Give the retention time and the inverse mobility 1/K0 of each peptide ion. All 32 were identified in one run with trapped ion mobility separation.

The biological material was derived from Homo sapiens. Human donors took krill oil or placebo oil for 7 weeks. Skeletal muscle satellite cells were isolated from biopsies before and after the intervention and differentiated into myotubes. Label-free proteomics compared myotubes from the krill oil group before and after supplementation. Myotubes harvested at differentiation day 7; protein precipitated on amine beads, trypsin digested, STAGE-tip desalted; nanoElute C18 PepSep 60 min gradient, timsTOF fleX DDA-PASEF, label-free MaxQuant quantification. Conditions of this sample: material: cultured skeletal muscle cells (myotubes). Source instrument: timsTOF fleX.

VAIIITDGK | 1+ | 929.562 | 22.1 min | 1.273
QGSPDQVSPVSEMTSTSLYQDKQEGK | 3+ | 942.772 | 26.5 min | 1.019
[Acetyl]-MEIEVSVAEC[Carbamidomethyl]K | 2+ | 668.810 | 37.1 min | 0.895
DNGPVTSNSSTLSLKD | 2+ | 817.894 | 21.8 min | 0.959
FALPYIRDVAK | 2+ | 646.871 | 50.8 min | 0.862
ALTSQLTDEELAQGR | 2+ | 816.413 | 24.6 min | 0.953
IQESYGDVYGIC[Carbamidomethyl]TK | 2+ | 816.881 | 24.3 min | 0.969
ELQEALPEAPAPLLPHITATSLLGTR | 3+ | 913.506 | 51.1 min | 0.945
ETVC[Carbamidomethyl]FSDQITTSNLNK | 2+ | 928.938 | 27.1 min | 1.031
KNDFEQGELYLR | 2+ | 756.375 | 22.6 min | 0.923
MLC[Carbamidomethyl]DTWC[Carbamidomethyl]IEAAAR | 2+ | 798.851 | 31.8 min | 0.956
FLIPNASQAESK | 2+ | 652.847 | 24.3 min | 0.892
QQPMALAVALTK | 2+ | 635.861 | 32.7 min | 0.868
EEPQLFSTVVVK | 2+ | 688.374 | 33.7 min | 0.885
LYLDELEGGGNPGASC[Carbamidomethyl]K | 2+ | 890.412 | 28.3 min | 0.986
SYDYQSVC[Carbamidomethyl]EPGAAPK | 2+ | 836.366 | 18.0 min | 0.967
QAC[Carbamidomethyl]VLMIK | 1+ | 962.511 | 22.0 min | 1.272
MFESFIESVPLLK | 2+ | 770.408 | 54.7 min | 0.936
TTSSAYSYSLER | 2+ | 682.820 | 16.8 min | 0.883
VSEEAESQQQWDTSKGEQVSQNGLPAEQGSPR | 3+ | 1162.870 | 20.7 min | 0.980
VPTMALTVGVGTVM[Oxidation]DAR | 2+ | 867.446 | 34.4 min | 0.992
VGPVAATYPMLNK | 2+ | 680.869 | 27.2 min | 0.889
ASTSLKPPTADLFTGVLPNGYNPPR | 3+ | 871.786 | 41.4 min | 0.892
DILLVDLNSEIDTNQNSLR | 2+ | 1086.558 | 48.5 min | 1.096
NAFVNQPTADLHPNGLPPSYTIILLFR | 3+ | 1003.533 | 55.5 min | 0.983
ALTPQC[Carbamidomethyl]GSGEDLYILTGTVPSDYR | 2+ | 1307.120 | 42.7 min | 1.196
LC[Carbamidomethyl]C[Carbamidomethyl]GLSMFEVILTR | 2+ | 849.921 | 54.7 min | 0.977
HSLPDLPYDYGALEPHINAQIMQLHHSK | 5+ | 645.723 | 36.9 min | 0.861
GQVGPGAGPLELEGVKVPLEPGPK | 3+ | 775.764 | 37.8 min | 0.961
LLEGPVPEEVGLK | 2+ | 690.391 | 31.5 min | 0.891
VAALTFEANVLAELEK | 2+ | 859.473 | 52.7 min | 0.988
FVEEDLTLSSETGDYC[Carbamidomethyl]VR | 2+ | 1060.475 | 32.7 min | 1.075